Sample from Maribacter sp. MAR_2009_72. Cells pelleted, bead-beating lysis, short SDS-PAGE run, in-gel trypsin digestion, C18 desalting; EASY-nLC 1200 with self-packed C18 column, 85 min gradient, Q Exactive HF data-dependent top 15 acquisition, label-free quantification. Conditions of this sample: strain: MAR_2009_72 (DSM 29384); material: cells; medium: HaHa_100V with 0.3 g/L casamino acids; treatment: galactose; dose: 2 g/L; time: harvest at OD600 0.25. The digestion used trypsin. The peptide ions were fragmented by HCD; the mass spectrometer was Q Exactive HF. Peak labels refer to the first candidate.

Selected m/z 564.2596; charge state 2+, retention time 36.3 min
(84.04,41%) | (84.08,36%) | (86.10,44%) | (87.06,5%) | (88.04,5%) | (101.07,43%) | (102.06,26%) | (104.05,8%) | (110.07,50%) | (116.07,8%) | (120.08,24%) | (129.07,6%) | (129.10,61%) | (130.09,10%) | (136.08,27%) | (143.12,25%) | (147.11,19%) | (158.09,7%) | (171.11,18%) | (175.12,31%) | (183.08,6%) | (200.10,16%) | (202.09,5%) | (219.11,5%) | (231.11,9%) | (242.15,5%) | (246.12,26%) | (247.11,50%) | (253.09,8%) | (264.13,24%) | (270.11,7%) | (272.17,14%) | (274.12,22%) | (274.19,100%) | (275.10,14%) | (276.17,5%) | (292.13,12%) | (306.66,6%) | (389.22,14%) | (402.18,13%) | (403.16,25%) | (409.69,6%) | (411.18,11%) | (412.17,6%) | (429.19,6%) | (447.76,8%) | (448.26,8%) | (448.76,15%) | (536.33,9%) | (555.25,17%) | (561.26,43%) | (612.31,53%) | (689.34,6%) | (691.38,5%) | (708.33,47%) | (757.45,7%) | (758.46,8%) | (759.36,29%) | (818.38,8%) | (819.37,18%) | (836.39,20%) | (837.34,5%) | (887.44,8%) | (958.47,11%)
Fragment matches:
84.04  Imm-Q-NH3
88.04  Imm-D
101.07  a1
120.08  Imm-F
136.08  Imm-Y
158.09  y1-NH3
175.12  y1
264.13  a2
274.12  b2-H2O
274.19  y2
275.10  b2-NH3
292.13  b2
389.22  y3
402.18  b3-H2O
403.16  b3-NH3
409.69  y7-H2O²⁺
555.25  precursor-H2O²⁺
561.26  y5
708.33  y6
818.38  y7-H2O
819.37  y7-NH3
836.39  y7
Candidate: QYQFGDDVR (confidence 99%)
Mods: none
Monoisotopic mass: 1126.5043 Da
Share of listed intensity explained: 46%
Bond coverage: 6 of 8
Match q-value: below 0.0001
Stretches of unproven order: Q1-Y2, G5-D6